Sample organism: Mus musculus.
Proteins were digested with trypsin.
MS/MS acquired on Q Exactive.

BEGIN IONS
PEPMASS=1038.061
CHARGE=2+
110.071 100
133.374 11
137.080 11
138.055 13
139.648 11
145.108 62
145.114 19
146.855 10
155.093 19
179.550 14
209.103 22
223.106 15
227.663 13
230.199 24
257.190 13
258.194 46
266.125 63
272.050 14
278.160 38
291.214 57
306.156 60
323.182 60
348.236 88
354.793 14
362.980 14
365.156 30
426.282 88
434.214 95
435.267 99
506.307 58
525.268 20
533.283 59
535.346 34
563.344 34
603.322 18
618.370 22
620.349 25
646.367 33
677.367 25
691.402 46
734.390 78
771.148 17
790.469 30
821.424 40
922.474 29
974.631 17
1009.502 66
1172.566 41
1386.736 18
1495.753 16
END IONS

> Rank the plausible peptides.
[iTRAQ4plex]-IPAHQVLYSTSGGNASGK[iTRAQ4plex] - secure, 99%

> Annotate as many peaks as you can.
y1 = 291.21 | y2 = 348.24 | y3 = 435.27 | y4 = 506.31 | y5 = 620.35 | y6 = 677.37 | y7 = 734.39 | y8 = 821.42 | y9 = 922.47 | y10 = 1009.50 | y11 = 1172.57 | b1 = 258.19 | b3 = 426.28 | b4 = 563.34 | b5 = 691.40 | b6 = 790.47 | y5-NH3 = 603.32 | y14-NH3 = 1495.75 | a1 = 230.20 | a4 = 535.35 | int. AH = 209.10 | int. HQ = 266.13 | int. PAH = 306.16 | int. PAHQ = 434.21 | int. PAHQV = 533.28 | int. PAHQVL = 646.37 | immonium H = 110.07 | cleaved tag = 145.11

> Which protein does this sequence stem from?
Myoferlin (Myof, Q69ZN7), residues 778 to 795.